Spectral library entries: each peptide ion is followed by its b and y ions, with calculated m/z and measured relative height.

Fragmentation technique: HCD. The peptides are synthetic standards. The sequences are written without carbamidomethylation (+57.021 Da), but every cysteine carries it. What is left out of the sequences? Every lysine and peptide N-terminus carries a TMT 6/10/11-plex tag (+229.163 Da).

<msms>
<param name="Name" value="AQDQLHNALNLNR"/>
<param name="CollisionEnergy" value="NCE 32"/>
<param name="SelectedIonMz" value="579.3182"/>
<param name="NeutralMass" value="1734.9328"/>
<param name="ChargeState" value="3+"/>
<data>
<pt mz="175.119" intensity="18" label="y1"/>
<pt mz="289.162" intensity="4" label="y2"/>
<pt mz="301.207" intensity="5" label="b1"/>
<pt mz="402.246" intensity="5" label="y3"/>
<pt mz="429.266" intensity="12" label="b2"/>
<pt mz="461.751" intensity="39" label="b6²⁺"/>
<pt mz="476.260" intensity="42" label="y8²⁺"/>
<pt mz="516.289" intensity="20" label="y4"/>
<pt mz="518.772" intensity="52" label="b7²⁺"/>
<pt mz="532.802" intensity="5" label="y9²⁺"/>
<pt mz="544.293" intensity="49" label="b3"/>
<pt mz="554.291" intensity="33" label="b8²⁺"/>
<pt mz="596.831" intensity="7" label="y10²⁺"/>
<pt mz="610.833" intensity="8" label="b9²⁺"/>
<pt mz="629.373" intensity="31" label="y5"/>
<pt mz="654.344" intensity="3" label="y11²⁺"/>
<pt mz="667.854" intensity="12" label="b10²⁺"/>
<pt mz="672.351" intensity="73" label="b4"/>
<pt mz="700.410" intensity="49" label="y6"/>
<pt mz="718.374" intensity="1" label="y12²⁺"/>
<pt mz="724.396" intensity="4" label="b11²⁺"/>
<pt mz="781.418" intensity="7" label="b12²⁺"/>
<pt mz="785.435" intensity="74" label="b5"/>
<pt mz="814.453" intensity="100" label="y7"/>
<pt mz="922.494" intensity="3" label="b6"/>
<pt mz="951.512" intensity="27" label="y8"/>
<pt mz="1064.596" intensity="4" label="y9"/>
</data>
</msms>

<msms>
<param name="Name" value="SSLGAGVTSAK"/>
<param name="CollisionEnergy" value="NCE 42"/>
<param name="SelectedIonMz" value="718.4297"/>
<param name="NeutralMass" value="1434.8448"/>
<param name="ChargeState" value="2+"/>
<data>
<pt mz="317.202" intensity="59" label="b1"/>
<pt mz="376.276" intensity="72" label="y1"/>
<pt mz="404.234" intensity="100" label="b2"/>
<pt mz="447.313" intensity="37" label="y2"/>
<pt mz="517.318" intensity="41" label="b3"/>
<pt mz="534.345" intensity="44" label="y3"/>
<pt mz="560.332" intensity="2" label="y10²⁺"/>
<pt mz="574.340" intensity="60" label="b4"/>
<pt mz="635.393" intensity="50" label="y4"/>
<pt mz="645.377" intensity="37" label="b5"/>
<pt mz="702.398" intensity="69" label="b6"/>
<pt mz="734.461" intensity="11" label="y5"/>
<pt mz="791.482" intensity="25" label="y6"/>
<pt mz="801.467" intensity="33" label="b7"/>
<pt mz="862.520" intensity="10" label="y7"/>
<pt mz="902.514" intensity="14" label="b8"/>
<pt mz="919.541" intensity="25" label="y8"/>
<pt mz="989.547" intensity="9" label="b9"/>
<pt mz="1032.625" intensity="8" label="y9"/>
<pt mz="1060.584" intensity="5" label="b10"/>
<pt mz="1119.657" intensity="7" label="y10"/>
</data>
</msms>

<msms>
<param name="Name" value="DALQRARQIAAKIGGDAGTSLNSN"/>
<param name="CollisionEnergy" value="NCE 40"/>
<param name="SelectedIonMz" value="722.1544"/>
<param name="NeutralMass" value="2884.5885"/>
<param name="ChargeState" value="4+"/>
<data>
<pt mz="133.061" intensity="56" label="y1"/>
<pt mz="220.093" intensity="45" label="y2"/>
<pt mz="334.136" intensity="9" label="y3"/>
<pt mz="345.197" intensity="42" label="b1"/>
<pt mz="416.234" intensity="8" label="b2"/>
<pt mz="520.812" intensity="8" label="b7²⁺"/>
<pt mz="529.318" intensity="9" label="b3"/>
<pt mz="584.841" intensity="15" label="b8²⁺"/>
<pt mz="594.369" intensity="12" label="b12³⁺"/>
<pt mz="657.377" intensity="11" label="b4"/>
<pt mz="670.078" intensity="14" label="b15³⁺"/>
<pt mz="708.420" intensity="100" label="b16³⁺"/>
<pt mz="712.420" intensity="6" label="b11²⁺"/>
<pt mz="732.099" intensity="10" label="b17³⁺"/>
<pt mz="751.106" intensity="29" label="b18³⁺"/>
<pt mz="784.789" intensity="17" label="b19³⁺"/>
<pt mz="813.478" intensity="6" label="b5"/>
<pt mz="813.799" intensity="31" label="b20³⁺"/>
<pt mz="884.515" intensity="9" label="b6"/>
<pt mz="889.508" intensity="14" label="b22³⁺"/>
<pt mz="1062.126" intensity="9" label="b16²⁺"/>
</data>
</msms>

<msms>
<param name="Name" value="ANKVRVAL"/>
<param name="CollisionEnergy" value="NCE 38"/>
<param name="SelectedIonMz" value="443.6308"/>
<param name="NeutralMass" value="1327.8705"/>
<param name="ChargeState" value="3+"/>
<data>
<pt mz="132.102" intensity="19" label="y1"/>
<pt mz="203.139" intensity="15" label="y2"/>
<pt mz="301.207" intensity="13" label="b1"/>
<pt mz="302.207" intensity="3" label="y3"/>
<pt mz="386.758" intensity="100" label="b3²⁺"/>
<pt mz="415.250" intensity="9" label="b2"/>
<pt mz="436.292" intensity="34" label="b4²⁺"/>
<pt mz="457.821" intensity="3" label="y6²⁺"/>
<pt mz="458.309" intensity="8" label="y4"/>
<pt mz="514.843" intensity="9" label="y7²⁺"/>
<pt mz="557.377" intensity="4" label="y5"/>
<pt mz="871.577" intensity="3" label="b4"/>
</data>
</msms>